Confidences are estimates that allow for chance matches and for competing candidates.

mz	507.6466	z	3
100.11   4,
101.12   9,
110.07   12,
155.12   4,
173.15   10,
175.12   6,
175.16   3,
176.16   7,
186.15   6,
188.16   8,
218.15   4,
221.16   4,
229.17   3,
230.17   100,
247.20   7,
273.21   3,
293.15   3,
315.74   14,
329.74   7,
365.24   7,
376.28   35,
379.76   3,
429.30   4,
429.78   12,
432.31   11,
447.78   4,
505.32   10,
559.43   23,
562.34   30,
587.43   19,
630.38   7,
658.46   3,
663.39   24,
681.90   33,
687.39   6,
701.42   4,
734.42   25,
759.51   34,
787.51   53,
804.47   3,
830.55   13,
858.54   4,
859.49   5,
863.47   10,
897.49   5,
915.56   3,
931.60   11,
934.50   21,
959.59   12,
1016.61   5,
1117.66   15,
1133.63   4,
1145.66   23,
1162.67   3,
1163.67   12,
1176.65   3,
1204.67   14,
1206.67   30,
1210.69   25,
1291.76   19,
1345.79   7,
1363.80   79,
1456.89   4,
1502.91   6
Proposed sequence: (tmt)-K(tmt)AEATGEK(tmt)
P(correct): 99%
Modified residues: a TMT 6/10/11-plex tag on the N-terminus, a TMT 6/10/11-plex tag on K1 and a TMT 6/10/11-plex tag on K8
Theoretical neutral mass: 1519.9178 Da
Backbone bonds with an ion: 7 of 7
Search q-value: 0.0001
From protein: High mobility group protein HMGI-C (HMGA2, P52926)
Residues: 67-74
Observed mass: 1519.918 Da
Assigned peaks:
230.17 cleaved tag
329.74 b2(2+)
376.28 y1
429.78 b4(2+)
505.32 y2
559.43 a1
562.34 y3
587.43 b1
658.46 b2
663.39 y4
734.42 y5
759.51 a3
787.51 b3
830.55 a4
858.54 b4
863.47 y6
931.60 a5
934.50 y7
959.59 b5
1016.61 b6
1117.66 a7
1145.66 b7

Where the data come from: Sampled organism(s): Homo sapiens. The study measures time-resolved protein secretion of the hepatocyte cell lines HepG2 and HepaRG after acute-phase stimulation with IL1b or IL6, using short serum-free collection windows over several days. It also tests ADAM and matrix metalloprotease inhibitors, such as TAPI-0, for their effect on cell surface shedding. Samples were multiplexed with TMT labels. Digest: trypsin. The mass spectrometer used for acquisition was Q Exactive.